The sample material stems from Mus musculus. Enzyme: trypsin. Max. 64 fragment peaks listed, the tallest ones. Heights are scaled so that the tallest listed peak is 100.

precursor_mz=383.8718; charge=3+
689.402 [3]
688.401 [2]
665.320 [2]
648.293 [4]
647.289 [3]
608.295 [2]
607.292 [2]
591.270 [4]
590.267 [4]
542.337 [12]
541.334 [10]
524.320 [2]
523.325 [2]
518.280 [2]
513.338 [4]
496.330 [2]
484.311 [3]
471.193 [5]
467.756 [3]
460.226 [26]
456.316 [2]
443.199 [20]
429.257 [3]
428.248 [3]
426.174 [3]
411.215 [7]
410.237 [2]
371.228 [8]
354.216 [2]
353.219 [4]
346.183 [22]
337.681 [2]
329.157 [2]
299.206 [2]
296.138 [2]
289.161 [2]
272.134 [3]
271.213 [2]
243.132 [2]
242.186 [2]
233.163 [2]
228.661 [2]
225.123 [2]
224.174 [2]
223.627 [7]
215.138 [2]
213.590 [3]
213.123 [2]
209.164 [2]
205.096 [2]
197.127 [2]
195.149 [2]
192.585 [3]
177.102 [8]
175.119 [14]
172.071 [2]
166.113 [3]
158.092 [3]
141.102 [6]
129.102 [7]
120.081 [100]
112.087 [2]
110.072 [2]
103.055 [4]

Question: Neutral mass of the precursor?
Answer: From (m/z − 1.00728) × 3 we get 1148.594 Da.

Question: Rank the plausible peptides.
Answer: NTLFIDDRR
Match probability: 0.99
Close rivals: -

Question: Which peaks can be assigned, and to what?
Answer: {"112.087": "imm(R-NH3)", "120.081": "imm(F)", "158.092": "y1-NH3", "166.113": "y2++", "175.119": "y1", "223.627": "y3++", "272.134": "y4-H2O++", "337.681": "y5++", "411.215": "y6++", "467.756": "y7++", "518.280": "y8++"}
Probably co-isolated: KLEIGFNGNR, 3+, precursor 383.21. Ions: b2 242.186, y2 289.161, y3 346.183, b3 371.228, y4 460.226, b4 484.311, b5 541.334, y5 607.292, b6 688.401